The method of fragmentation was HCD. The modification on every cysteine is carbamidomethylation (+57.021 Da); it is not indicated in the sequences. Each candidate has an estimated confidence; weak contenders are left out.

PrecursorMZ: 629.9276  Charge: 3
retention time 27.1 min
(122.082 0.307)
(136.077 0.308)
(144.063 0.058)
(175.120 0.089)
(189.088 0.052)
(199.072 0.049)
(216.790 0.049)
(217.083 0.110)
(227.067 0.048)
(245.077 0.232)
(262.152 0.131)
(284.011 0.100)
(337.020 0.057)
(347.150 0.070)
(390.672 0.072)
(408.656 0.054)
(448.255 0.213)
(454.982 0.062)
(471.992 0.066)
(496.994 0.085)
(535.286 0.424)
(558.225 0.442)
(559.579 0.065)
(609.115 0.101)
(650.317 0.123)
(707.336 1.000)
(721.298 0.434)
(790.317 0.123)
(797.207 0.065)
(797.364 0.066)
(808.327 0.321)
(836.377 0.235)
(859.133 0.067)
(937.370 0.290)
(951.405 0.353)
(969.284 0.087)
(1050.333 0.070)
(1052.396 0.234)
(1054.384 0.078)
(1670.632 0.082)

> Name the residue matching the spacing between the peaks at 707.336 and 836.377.
Peak-to-peak difference 129.041; matches glutamate (E), residue mass 129.043.

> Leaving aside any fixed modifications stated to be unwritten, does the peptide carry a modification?
None to report.

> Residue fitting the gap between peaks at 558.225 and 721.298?
The gap equals 163.073 and corresponds to tyrosine (Y), which has a residue mass of 163.063.

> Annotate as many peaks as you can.
175.120	y1
262.152	y2
448.255	y4
535.286	y5
650.317	y6
707.336	y7
836.377	y8
951.405	y9
558.225	b6
721.298	b7
808.327	b8
937.370	b9
1052.396	b10
790.317	b8-H2O
189.088	int(SE-CO)
199.072	int(SE-H2O)
217.083	int(SE)
227.067	int(ED-H2O)
245.077	int(ED)
136.077	immonium Y

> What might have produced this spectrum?
GRGGDDYSEDEGDSSVSR
Match probability: 0.99

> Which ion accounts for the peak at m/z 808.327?
It is b8 at m/z 808.327: the first 8 residues (GRGGDDYS), charge 1+.

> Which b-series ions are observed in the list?
b6, b7, b8, b9 and b10.

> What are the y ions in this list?
y1, y2, y4, y5, y6, y7, y8 and y9.

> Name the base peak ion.
At m/z 707.336: y7, corresponding to the last 7 residues (GDSSVSR), charge 1+.